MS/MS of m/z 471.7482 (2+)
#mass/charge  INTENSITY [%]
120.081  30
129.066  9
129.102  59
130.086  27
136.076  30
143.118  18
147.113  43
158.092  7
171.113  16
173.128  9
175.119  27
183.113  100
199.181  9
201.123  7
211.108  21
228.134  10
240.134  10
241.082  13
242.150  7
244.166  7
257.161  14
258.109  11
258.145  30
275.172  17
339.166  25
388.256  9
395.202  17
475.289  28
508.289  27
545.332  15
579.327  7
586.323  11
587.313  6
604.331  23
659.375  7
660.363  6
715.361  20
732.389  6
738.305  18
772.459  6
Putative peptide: [Gln->pyro-Glu]-QVQESLQK
Probability: 99%
Close rivals: none close
Mods: cyclisation to pyroglutamate on the N-terminus
Monoisotopic mass: 941.4818 Da
Share of listed intensity explained: 63%
Bonds covered: 6 of 7
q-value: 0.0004
Protein: Tetraspanin (TSPAN8, E1C3Y3)
Measured neutral mass: 941.482 Da
Stretches of unproven order: Q1-V2
Peak labels: 147.113 [y1]; 275.172 [y2]; 388.256 [y3]; 475.289 [y4]; 604.331 [y5]; 732.389 [y6]; 211.108 [b2]; 339.166 [b3]; 129.102 [y1-H2O]; 130.086 [y1-NH3]; 257.161 [y2-H2O]; 258.145 [y2-NH3]; 586.323 [y5-H2O]; 715.361 [y6-NH3]; 183.113 [a2]; 173.128 [internal-SL-CO]; 201.123 [internal-SL]; 228.134 [internal-VQ]; 242.150 [internal-LQ]; 258.109 [internal-QE]

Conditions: The sample comes from Gallus gallus. The study asks how gut bacteria of laying hens use myo-inositol, using anaerobic enrichment cultures from ileal and caecal digesta of three hens grown in minimal medium without myo-inositol, with unlabelled myo-inositol or with 13C-labelled myo-inositol. Cultures were sampled over a 36 h time course for metaproteomics with protein stable-isotope probing and 13C-NMR metabolomics. Recorded for this sample: material: enrichment culture cell pellet from caecal digesta; treatment: 13C-labelled myo-inositol, 1 mM; dose: 1 mM; time: 8 hour incubation; medium: anaerobic minimal medium, 39 °C. The enzyme used for digestion was trypsin. How were the spectra acquired? On Q Exactive HF, using HCD.